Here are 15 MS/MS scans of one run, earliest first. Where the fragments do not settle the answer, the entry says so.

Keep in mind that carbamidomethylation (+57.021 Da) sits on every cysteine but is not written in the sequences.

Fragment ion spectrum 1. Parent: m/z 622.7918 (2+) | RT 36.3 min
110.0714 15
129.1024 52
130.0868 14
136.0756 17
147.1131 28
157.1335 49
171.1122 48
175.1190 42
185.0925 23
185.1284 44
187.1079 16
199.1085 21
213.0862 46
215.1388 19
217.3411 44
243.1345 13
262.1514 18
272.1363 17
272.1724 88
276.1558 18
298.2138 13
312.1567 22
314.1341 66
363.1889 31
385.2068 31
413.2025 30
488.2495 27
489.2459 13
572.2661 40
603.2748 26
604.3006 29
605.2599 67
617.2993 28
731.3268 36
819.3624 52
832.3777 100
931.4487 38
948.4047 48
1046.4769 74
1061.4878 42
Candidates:
* TPDVTQN[Deamidated]SEPR (0.98)
Fragment matches: 175.1190: y1+, 272.1724: y2+, 488.2495: y4+, 603.2748: y5+, 731.3268: y6+, 832.3777: y7+, 931.4487: y8+, 1046.4769: y9+, 572.2661: y10++, 199.1085: b2+, 314.1341: b3+, 413.2025: b4+, 171.1122: a2+, 385.2068: a4+, 185.0925: internal PD-CO, 213.0862: internal PD, 312.1567: internal PDV

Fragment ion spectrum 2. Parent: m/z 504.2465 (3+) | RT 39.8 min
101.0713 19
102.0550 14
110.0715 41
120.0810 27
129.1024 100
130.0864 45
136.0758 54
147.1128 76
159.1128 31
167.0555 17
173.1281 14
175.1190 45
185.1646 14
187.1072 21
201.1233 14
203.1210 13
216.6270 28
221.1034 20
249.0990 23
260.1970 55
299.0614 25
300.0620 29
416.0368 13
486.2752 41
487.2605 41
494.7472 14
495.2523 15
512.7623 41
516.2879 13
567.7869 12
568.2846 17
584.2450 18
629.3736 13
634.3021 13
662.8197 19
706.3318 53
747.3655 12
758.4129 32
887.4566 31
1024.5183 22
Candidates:
* VSGN[Deamidated]QHEELQNVR (0.90)
* VSGNQ[Deamidated]HEELQNVR (0.10)
Fragment matches, assuming the first: 175.1190: y1+, 516.2879: y4+, 629.3736: y5+, 758.4129: y6+, 887.4566: y7+, 1024.5183: y8+, 512.7623: y8++, 634.3021: y10++, 662.8197: y11++, 706.3318: y12++, 187.1072: b2+, 567.7869: y9-H2O++, 568.2846: y9-NH3++, 159.1128: a2+, 101.0713: Imm-Q, 102.0550: Imm-E, 110.0715: Imm-H

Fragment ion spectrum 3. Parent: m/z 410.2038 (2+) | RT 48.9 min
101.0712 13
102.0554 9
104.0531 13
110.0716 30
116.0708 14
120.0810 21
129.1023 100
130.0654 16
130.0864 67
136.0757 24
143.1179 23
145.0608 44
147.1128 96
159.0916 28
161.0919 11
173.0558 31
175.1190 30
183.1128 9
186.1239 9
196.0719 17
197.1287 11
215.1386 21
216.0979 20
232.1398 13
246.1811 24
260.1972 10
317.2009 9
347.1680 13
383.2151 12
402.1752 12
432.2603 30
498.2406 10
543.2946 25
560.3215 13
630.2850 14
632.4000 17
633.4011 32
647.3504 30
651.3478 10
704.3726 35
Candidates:
* N[Deamidated]GSQWVK (0.99)
Fragment matches: 147.1128: y1+, 246.1811: y2+, 432.2603: y3+, 560.3215: y4+, 647.3504: y5+, 704.3726: y6+, 173.0558: b2+, 129.1023: y1-H2O+, 130.0864: y1-NH3+, 543.2946: y4-NH3+, 145.0608: a2+, 216.0979: internal SQ, 402.1752: internal SQW, 101.0712: Imm-Q, 159.0916: Imm-W

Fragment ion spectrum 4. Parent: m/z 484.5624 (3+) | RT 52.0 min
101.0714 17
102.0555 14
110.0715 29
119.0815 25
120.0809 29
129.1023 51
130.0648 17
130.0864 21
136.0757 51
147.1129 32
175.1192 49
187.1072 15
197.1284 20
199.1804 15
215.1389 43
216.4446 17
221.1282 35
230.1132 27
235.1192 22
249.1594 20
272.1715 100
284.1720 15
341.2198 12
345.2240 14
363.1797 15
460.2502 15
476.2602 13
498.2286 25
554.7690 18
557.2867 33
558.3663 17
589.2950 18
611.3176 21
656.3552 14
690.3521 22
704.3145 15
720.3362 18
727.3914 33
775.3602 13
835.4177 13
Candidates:
* PHQWQADEDAVR (0.99)
Fragment matches: 175.1192: y1+, 345.2240: y3+, 460.2502: y4+, 589.2950: y5+, 704.3145: y6+, 775.3602: y7+, 235.1192: b2+, 363.1797: b3+, 101.0714: Imm-Q, 102.0555: Imm-E, 110.0715: Imm-H

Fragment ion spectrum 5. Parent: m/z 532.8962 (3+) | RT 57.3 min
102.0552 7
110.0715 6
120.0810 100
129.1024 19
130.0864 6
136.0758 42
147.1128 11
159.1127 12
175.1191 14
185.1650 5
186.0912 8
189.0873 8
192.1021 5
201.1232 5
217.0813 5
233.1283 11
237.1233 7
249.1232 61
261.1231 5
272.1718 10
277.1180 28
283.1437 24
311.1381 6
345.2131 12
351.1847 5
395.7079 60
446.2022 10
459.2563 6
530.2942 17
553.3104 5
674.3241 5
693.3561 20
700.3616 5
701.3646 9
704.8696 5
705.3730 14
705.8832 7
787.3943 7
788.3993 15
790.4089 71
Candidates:
* FYYTAGSSS[Phospho]PTHAK (0.20)
* FYYTAGS[Phospho]SSPTHAK (0.10)
* FYYTAGSS[Phospho]SPTHAK (0.05)
* FYYT[Phospho]AGSSSPTHAK (0.05)
Fragment matches, assuming the first: 147.1128: y1+, 553.3104: y5+, 311.1381: b2+, 129.1024: y1-H2O+, 130.0864: y1-NH3+, 201.1232: y2-NH3+, 283.1437: a2+, 446.2022: a3+, 110.0715: Imm-H, 120.0810: Imm-F, 136.0758: Imm-Y

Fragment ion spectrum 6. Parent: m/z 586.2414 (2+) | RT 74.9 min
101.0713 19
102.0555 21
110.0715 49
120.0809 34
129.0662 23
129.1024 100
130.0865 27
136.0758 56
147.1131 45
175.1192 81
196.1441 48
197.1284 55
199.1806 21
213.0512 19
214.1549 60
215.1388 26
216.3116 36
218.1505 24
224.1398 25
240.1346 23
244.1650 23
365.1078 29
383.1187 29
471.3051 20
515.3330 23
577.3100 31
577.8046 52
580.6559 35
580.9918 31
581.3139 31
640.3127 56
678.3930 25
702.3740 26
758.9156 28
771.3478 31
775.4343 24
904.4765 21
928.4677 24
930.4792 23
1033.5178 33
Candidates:
* DN[Ammonia-loss]STMGYMAAK (0.70)
Fragment matches: 147.1131: y1+, 218.1505: y2+, 640.3127: y6+, 771.3478: y7+, 213.0512: b2+, 129.1024: y1-H2O+, 130.0865: y1-NH3+, 383.1187: b4-H2O+, 136.0758: Imm-Y

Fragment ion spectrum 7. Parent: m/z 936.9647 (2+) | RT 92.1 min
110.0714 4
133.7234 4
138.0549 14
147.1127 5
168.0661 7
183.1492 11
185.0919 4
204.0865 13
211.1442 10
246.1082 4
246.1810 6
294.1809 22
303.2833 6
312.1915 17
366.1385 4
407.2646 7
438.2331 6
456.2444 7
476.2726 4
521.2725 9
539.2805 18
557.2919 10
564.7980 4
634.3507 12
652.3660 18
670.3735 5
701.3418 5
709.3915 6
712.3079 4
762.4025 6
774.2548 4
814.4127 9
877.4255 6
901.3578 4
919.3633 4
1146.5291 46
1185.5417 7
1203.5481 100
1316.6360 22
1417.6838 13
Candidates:
* TGSPLTIGPGN[Deamidated]DQSATEVK (0.95)
Fragment matches: 147.1127: y1+, 246.1810: y2+, 476.2726: y4+, 762.4025: y7+, 877.4255: y8+, 1146.5291: y11+, 1203.5481: y12+, 1316.6360: y13+, 1417.6838: y14+, 814.4127: y16++, 246.1082: b3+, 456.2444: b5+, 557.2919: b6+, 670.3735: b7+, 1185.5417: y12-H2O+, 438.2331: b5-H2O+, 539.2805: b6-H2O+, 652.3660: b7-H2O+, 709.3915: b8-H2O+, 183.1492: internal PL-CO, 185.0919: internal SP, 211.1442: internal PL, 294.1809: internal PLT-H2O, 312.1915: internal PLT

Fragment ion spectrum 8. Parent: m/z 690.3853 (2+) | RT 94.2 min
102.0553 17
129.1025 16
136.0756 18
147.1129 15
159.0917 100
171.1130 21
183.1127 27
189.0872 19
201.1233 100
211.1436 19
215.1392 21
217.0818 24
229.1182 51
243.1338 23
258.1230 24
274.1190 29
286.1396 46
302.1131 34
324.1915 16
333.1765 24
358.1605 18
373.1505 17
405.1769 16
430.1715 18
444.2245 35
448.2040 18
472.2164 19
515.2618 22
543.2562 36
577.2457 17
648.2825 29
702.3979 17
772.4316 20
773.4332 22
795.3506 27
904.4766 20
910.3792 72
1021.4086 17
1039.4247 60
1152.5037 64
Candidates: no peptide assigned

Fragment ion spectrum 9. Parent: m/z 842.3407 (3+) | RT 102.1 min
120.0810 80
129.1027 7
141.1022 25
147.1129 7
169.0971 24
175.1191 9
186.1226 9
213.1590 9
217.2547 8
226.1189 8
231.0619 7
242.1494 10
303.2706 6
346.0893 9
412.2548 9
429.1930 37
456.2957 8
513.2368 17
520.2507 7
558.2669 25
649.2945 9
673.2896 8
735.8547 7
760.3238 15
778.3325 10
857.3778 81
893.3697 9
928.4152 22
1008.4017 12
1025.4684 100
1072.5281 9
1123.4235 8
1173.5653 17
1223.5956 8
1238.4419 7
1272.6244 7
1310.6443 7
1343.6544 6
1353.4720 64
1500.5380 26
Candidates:
* SRFEEEDDDDDFPAPSDGYYR (0.99)
Fragment matches: 175.1191: y1+, 558.2669: y4+, 673.2896: y5+, 760.3238: y6+, 857.3778: y7+, 429.1930: y7++, 928.4152: y8+, 1025.4684: y9+, 513.2368: y9++, 520.2507: b4+, 649.2945: b5+, 778.3325: b6+, 893.3697: b7+, 1123.4235: b9+, 1238.4419: b10+, 1353.4720: b11+, 1500.5380: b12+, 141.1022: internal PA-CO, 169.0971: internal PA, 231.0619: internal DD, 346.0893: internal DDD, 120.0810: Imm-F

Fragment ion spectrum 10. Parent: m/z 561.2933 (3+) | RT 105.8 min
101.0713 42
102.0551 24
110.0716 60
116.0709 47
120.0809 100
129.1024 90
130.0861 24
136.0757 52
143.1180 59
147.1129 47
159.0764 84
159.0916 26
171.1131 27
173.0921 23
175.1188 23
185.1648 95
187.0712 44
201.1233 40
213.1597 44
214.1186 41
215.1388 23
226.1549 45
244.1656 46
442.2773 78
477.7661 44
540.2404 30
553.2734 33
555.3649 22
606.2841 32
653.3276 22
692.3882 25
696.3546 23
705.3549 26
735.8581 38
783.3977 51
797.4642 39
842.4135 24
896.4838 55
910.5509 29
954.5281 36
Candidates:
* DATAAQQVLSDSLHPK as its M+1 isotope (0.90)
Fragment matches: 147.1129: y1+, 244.1656: y2+, 783.3977: y7+, 896.4838: y8+, 187.0712: b2+, 129.1024: y1-H2O+, 130.0861: y1-NH3+, 226.1549: y2-H2O+, 540.2404: b6-H2O+, 159.0764: a2+, 101.0713: Imm-Q, 110.0716: Imm-H

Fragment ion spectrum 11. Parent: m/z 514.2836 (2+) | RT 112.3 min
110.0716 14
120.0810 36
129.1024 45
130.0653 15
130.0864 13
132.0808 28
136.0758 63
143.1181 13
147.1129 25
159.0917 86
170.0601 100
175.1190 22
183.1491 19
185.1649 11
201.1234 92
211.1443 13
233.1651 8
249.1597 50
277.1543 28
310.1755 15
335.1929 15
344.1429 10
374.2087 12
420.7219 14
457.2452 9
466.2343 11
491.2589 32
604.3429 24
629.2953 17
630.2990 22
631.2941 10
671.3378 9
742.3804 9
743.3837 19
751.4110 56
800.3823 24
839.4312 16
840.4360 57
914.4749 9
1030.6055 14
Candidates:
* LYFLSAASR (0.99)
Fragment matches: 175.1190: y1+, 491.2589: y5+, 604.3429: y6+, 751.4110: y7+, 914.4749: y8+, 277.1543: b2+, 249.1597: a2+, 120.0810: Imm-F, 136.0758: Imm-Y

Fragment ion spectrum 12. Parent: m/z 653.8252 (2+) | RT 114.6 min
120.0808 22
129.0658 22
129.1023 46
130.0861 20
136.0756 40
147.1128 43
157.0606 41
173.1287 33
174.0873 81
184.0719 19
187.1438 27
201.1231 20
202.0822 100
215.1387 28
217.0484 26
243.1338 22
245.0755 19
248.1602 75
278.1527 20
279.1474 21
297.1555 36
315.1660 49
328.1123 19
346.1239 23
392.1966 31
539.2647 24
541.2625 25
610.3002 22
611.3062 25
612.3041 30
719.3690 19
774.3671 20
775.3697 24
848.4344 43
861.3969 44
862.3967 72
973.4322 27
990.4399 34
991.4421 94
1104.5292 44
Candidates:
* EDTIEDKLDTK (0.99)
Fragment matches: 147.1128: y1+, 248.1602: y2+, 848.4344: y7+, 245.0755: b2+, 346.1239: b3+, 129.1023: y1-H2O+, 130.0861: y1-NH3+, 328.1123: b3-H2O+

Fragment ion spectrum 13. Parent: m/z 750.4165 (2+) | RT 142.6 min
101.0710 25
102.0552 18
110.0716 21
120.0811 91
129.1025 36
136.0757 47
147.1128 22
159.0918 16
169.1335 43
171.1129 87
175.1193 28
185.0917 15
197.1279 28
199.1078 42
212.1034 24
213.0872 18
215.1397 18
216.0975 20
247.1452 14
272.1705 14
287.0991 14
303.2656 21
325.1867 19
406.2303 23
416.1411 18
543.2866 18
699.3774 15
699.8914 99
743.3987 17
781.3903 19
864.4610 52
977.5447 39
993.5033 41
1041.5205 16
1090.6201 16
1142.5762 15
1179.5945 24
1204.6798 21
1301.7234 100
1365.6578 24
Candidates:
* TPPNLLSTLQYPR (0.99)
Fragment matches: 175.1193: y1+, 272.1705: y2+, 864.4610: y7+, 977.5447: y8+, 1090.6201: y9+, 1204.6798: y10+, 1301.7234: y11+, 699.8914: y12++, 199.1078: b2+, 171.1129: a2+, 197.1279: internal TL-H2O, 212.1034: internal PN, 215.1397: internal TL, 325.1867: internal PNL, 101.0710: Imm-Q, 136.0757: Imm-Y

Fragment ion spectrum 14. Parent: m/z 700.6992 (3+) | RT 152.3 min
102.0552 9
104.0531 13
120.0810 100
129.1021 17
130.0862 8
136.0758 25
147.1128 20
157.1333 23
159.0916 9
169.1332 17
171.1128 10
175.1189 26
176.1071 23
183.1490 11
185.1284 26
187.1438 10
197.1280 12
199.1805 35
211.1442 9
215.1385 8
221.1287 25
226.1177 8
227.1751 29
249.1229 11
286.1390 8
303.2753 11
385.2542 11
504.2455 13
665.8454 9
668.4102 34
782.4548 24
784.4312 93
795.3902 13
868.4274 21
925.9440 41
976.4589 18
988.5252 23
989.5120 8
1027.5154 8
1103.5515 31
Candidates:
* GASGSGSVMLPAGMINPSVPIR as its M+2 isotope (0.60)
Fragment matches: 175.1189: y1+, 385.2542: y3+, 668.4102: y6+, 782.4548: y7+, 104.0531: Imm-M

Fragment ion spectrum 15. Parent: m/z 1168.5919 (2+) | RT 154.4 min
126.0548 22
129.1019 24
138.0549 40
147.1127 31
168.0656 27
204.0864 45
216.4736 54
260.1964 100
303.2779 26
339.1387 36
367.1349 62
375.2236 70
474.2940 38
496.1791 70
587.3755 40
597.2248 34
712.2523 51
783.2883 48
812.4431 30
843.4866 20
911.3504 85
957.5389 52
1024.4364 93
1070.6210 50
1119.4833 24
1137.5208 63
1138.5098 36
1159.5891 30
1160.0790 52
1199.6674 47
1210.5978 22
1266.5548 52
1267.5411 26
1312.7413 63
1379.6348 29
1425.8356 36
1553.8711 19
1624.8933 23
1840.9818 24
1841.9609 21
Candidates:
* N[Deamidated]GGHETDAQILELNQQLVDLK (0.98)
Fragment matches: 147.1127: y1+, 260.1964: y2+, 375.2236: y3+, 474.2940: y4+, 587.3755: y5+, 843.4866: y7+, 957.5389: y8+, 1070.6210: y9+, 1199.6674: y10+, 1312.7413: y11+, 1425.8356: y12+, 1553.8711: y13+, 1840.9818: y16+, 367.1349: b4+, 496.1791: b5+, 597.2248: b6+, 712.2523: b7+, 783.2883: b8+, 911.3504: b9+, 1024.4364: b10+, 1137.5208: b11+, 1266.5548: b12+, 1379.6348: b13+, 129.1019: y1-H2O+, 339.1387: a4+, 1159.5891: p-H2O++, 1160.0790: p-NH3++

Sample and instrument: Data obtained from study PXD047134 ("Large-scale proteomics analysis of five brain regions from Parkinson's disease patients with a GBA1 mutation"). Sample source (organism): Homo sapiens. Non-targeted proteomics of post-mortem brain tissue from Parkinson's disease patients with a GBA1 mutation, idiopathic Parkinson's disease patients and matched controls. The study asks how protein levels and pathways differ between these groups across five brain regions. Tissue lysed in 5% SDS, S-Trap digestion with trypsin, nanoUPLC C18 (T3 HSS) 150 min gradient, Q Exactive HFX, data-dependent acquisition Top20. Experimental condition: material: brain tissue; clinical group: idiopathic Parkinson's disease. The peptides result from digestion with trypsin. The spectra were recorded with HCD fragmentation.